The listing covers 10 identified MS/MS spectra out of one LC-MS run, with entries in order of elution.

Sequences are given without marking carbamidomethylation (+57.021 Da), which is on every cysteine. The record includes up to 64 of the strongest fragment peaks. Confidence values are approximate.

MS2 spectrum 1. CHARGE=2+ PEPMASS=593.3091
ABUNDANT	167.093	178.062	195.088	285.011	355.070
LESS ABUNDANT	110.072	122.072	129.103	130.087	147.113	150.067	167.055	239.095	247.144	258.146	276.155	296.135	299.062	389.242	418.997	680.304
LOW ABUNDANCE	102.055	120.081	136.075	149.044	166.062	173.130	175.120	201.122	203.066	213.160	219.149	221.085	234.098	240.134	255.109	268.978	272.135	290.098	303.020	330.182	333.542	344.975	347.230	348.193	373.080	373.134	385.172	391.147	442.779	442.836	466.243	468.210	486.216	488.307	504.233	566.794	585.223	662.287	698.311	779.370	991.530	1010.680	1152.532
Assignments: imm. E = 102.06, imm. H = 110.07, y1-H2O = 129.10, y1-NH3 = 130.09, y1 = 147.11, a2 = 167.09, internal SI-CO = 173.13, b2 = 195.09, internal SI = 201.12, internal SD = 203.07, internal IV = 213.16, y2-H2O = 258.15, y2 = 276.16, internal SDS = 290.10, b3 = 296.14, y3 = 389.24, internal TSDS = 391.15, y4 = 488.31, b6 = 585.22, b7-H2O = 680.30, b7 = 698.31, b8-H2O = 779.37, y9 = 991.53
Best candidate: GHTSDSIVLEK
Probability correct: 0.99
PTMs: none | Measured neutral mass: 1184.604 Da

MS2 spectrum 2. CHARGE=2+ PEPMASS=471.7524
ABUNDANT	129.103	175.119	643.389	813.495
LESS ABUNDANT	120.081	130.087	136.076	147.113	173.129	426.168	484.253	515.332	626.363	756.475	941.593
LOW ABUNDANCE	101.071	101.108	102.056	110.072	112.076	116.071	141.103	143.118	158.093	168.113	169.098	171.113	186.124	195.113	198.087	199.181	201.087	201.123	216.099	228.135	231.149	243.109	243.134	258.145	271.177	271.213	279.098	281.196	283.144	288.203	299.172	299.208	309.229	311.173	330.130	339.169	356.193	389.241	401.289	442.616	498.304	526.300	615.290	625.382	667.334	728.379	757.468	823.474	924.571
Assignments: a1 = 101.11, imm. E = 102.06, imm. F = 120.08, y1-H2O = 129.10, y1-NH3 = 130.09, imm. Y = 136.08, y1 = 147.11, y2-H2O = 258.15, y3 = 389.24, b5 = 667.33
Best candidate: KFYDLEK
Probability correct: 0.90
PTMs: none | Measured neutral mass: 941.490 Da
Likely also present: KGIQNLIR (2+), giving y1 = 175.12, b2 = 186.12, y2 = 288.20, b3 = 299.21, y3 = 401.29, y4 = 515.33, y5 = 643.39, y6 = 756.48, y7 = 813.50

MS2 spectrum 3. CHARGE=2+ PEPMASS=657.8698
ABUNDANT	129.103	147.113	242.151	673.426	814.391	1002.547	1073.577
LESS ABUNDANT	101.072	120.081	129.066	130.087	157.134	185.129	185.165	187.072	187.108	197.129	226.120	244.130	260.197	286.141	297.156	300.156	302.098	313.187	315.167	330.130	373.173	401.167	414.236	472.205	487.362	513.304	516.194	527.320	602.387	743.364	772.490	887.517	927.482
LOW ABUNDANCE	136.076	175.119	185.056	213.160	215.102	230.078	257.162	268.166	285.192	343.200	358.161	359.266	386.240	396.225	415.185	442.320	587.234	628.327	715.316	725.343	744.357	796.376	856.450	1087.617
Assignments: a2 = 101.07, b2 = 129.07, y1-H2O = 129.10, y1-NH3 = 130.09, y1 = 147.11, b3 = 242.15, y2 = 260.20, a4 = 285.19, internal DVA = 286.14, internal LAD = 300.16, internal ADD = 302.10, b4 = 313.19, internal ADK = 315.17, internal DDV = 330.13, internal DKV = 343.20, y3 = 359.27, internal ADDV = 401.17, internal VADK = 414.24, internal LADD = 415.19, y4 = 487.36, y5 = 602.39, y6 = 673.43, y7 = 772.49, y8 = 887.52, y9 = 1002.55, y10 = 1073.58
Best candidate: GALADDVADKVIK
Probability correct: 0.99
PTMs: none | Measured neutral mass: 1313.725 Da

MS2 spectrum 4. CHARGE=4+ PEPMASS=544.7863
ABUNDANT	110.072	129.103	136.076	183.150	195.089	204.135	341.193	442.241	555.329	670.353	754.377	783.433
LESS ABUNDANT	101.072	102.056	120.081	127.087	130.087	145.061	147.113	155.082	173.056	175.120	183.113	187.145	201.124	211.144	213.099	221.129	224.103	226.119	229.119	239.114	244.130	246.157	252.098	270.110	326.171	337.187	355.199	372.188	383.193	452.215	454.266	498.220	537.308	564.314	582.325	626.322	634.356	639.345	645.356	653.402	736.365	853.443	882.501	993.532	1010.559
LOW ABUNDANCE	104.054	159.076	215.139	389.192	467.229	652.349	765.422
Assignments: imm. E = 102.06, y1-H2O = 129.10, y1-NH3 = 130.09, imm. Y = 136.08, y1 = 147.11, b2-H2O = 226.12, b2 = 244.13, b3-NH3 = 355.20, y5 = 537.31, b6-NH3 = 626.32, y6 = 634.36, y13^2+ = 645.36, b7-H2O = 754.38
Best candidate: KDKEAAEDAALEGTLPGYGLK
Probability correct: 0.90
PTMs: none | Measured neutral mass: 2175.116 Da

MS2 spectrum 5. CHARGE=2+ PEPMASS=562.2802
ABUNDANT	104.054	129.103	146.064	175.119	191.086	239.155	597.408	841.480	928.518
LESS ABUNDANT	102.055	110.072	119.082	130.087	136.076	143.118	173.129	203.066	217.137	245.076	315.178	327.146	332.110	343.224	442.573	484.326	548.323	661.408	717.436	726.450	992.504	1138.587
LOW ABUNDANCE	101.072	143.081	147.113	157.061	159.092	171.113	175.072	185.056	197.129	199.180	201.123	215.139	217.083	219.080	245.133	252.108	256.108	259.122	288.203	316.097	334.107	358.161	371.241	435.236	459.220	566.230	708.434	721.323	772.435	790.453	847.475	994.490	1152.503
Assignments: imm. E = 102.06, imm. M = 104.05, y1 = 175.12, a2 = 191.09, b2 = 219.08, y2 = 288.20, b3-H2O = 316.10, internal SDE = 332.11, b3 = 334.11, internal DEI = 358.16, y3-CH4SO = 371.24, y3 = 435.24, y4-CH4SO = 484.33, y4 = 548.32, y5-CH4SO = 597.41, y5 = 661.41, y6-CH4SO = 726.45, y6-H2O = 772.44, y6 = 790.45, y7-CH4SO = 841.48, y8 = 992.50
Best candidate: MSDEIIM[Oxidation]LR
Probability correct: 0.99
PTMs: oxidation on M7 | Measured neutral mass: 1122.546 Da

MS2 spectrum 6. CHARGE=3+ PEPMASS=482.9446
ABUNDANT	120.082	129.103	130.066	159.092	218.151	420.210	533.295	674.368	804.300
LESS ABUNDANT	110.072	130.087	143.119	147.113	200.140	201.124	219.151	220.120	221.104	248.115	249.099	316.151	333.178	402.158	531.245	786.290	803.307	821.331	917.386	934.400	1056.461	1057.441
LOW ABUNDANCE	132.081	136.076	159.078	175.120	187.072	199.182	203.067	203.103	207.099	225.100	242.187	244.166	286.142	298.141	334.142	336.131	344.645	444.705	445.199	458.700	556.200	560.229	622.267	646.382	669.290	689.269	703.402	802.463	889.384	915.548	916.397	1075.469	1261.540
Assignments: imm. F = 120.08, y1 = 175.12, a2 = 219.15, y6 = 674.37, y7 = 802.46, y8 = 915.55
Best candidate: VFEGVLKPGMTIR
Probability correct: 0.90
PTMs: none | Measured neutral mass: 1445.812 Da
Likely also present: QHSSHEDLWTGIISDAK (4+), giving y1 = 147.11, y2 = 218.15, y3 = 333.18, y4 = 420.21, y5 = 533.30, y7 = 703.40, b8 = 934.40

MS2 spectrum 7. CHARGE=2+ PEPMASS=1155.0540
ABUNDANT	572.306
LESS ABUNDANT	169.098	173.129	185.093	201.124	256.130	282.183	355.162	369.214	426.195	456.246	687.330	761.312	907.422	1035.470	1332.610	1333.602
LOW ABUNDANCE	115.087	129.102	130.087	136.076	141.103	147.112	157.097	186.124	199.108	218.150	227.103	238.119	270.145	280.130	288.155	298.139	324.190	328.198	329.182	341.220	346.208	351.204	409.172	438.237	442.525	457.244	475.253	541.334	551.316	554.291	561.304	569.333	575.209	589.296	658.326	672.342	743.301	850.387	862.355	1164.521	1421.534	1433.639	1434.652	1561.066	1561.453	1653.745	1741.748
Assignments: y1-H2O = 129.10, y1-NH3 = 130.09, imm. Y = 136.08, internal PA-CO = 141.10, y1 = 147.11, internal SP-CO = 157.10, internal PA = 169.10, a2 = 173.13, internal SP = 185.09, internal TP = 199.11, b2 = 201.12, y2 = 218.15, internal PE = 227.10, internal SPA-H2O = 238.12, internal SPA = 256.13, b3-H2O = 270.15, internal PAE-H2O = 280.13, internal PAL = 282.18, b3 = 288.16, internal PAE = 298.14, y3-H2O = 328.20, y3-NH3 = 329.18, y3 = 346.21, internal PEQ = 355.16, internal ISPA = 369.21, internal SGYT = 409.17, b5-H2O = 438.24, b5 = 456.25, y4-H2O = 457.24, y4 = 475.25, a6 = 541.33, b6-H2O = 551.32, y5-H2O = 554.29, b6 = 569.33, y5 = 572.31, internal PALSGY = 589.30, y6 = 687.33, y7 = 850.39, y8 = 907.42, y10 = 1035.47, y11 = 1164.52, y13 = 1332.61, y13 isotope = 1333.60, y14 = 1433.64, y14 isotope = 1434.65, y16 = 1653.75
Best candidate: SISPALSGYTPAEGAGYDPEQAK
Probability correct: 0.99
PTMs: none | Measured neutral mass: 2308.093 Da

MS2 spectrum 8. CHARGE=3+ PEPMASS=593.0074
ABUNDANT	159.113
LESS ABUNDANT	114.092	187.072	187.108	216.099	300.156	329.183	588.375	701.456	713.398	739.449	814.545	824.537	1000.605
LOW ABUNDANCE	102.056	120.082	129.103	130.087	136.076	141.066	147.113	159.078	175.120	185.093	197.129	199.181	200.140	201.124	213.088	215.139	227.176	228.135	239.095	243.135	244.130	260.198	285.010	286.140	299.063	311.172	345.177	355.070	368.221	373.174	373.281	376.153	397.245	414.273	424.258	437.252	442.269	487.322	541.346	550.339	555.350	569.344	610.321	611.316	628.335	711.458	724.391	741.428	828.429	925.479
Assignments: imm. E = 102.06, imm. Y = 136.08, y1 = 175.12, y3 = 437.25, a5 = 541.35, y4 = 550.34, b5 = 569.34, a7 = 711.46, y5 = 713.40, b7 = 739.45, y6 = 828.43, y7 = 925.48
Best candidate: RLGLELGLPDYLVYR
Probability correct: 0.90
PTMs: none | Measured neutral mass: 1776.000 Da
Likely also present: SVGELLTNILK (2+), giving y1 = 147.11, b2 = 187.11, b3 = 244.13, y2 = 260.20, b4 = 373.17, y3 = 373.28, y5 = 588.38, y6 = 701.46, y7 = 814.55, y9 = 1000.61

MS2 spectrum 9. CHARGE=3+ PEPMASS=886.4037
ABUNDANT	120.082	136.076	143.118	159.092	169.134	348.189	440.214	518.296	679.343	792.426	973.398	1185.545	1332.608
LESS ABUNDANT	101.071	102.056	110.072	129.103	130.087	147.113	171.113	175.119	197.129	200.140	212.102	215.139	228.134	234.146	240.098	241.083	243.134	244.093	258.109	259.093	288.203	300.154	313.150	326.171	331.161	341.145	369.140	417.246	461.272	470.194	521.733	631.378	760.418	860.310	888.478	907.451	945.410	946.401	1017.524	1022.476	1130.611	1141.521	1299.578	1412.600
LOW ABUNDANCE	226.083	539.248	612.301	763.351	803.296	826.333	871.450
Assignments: imm. Q = 101.07, imm. E = 102.06, imm. F = 120.08, imm. Y = 136.08, a2 = 143.12, b2 = 171.11, y1 = 175.12, y2 = 288.20, b3 = 300.15, internal EPN = 341.15, y3 = 417.25, y5 = 679.34, y6 = 792.43, y7 = 907.45, y8 = 1022.48, y9 = 1185.55, y10 = 1332.61
Best candidate: GIEEEPNEEGLQFYDDLFDELR
Probability correct: 0.99
PTMs: none | Measured neutral mass: 2656.189 Da

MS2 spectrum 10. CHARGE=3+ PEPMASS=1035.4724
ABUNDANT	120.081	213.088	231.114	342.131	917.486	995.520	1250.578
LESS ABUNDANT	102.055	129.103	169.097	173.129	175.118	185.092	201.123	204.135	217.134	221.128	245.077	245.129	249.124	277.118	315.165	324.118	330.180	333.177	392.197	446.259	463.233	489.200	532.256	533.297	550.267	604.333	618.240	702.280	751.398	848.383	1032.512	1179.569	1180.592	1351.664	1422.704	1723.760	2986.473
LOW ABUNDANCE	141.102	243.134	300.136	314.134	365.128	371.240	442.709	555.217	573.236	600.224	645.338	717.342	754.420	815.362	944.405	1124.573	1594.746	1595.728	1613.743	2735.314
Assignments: imm. E = 102.06, imm. F = 120.08, y1-H2O = 129.10, y2 = 204.14, internal PAM = 300.14, y3-H2O = 315.17, internal EPD-H2O = 324.12, y3 = 333.18, internal EPD = 342.13, internal FGC = 365.13, internal PFF = 392.20, y4 = 446.26, internal PFFA = 463.23, internal PDEF = 489.20, y5 = 533.30, internal PFFAS = 550.27, internal PAMGSE = 573.24, y6 = 604.33, internal PDEFE = 618.24, b7 = 717.34, y7 = 751.40, b8 = 848.38, y9 = 995.52, y10 = 1124.57, y14-H2O = 1594.75, y14-NH3 = 1595.73, y15-H2O = 1723.76
Best candidate: IAFGCPAMGSEELEPDEFEPFFASIEGK
Probability correct: 0.90
PTMs: only the fixed ones | Measured neutral mass: 3103.395 Da
Likely also present: FTVEGDATAFDYFVAYVR (2+), giving y1 = 175.12, b2 = 249.12, y7 = 917.49, y8 = 1032.51, y11 = 1351.66, y12 = 1422.70

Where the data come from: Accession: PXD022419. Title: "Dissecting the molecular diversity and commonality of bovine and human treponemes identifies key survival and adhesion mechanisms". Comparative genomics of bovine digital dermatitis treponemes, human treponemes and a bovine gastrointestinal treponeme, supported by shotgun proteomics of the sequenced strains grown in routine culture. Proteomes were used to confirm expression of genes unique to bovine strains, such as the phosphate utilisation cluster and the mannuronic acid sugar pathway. Conditions of this sample: material: cell pellet. Digestion: trypsin. The spectra were recorded on Q Exactive.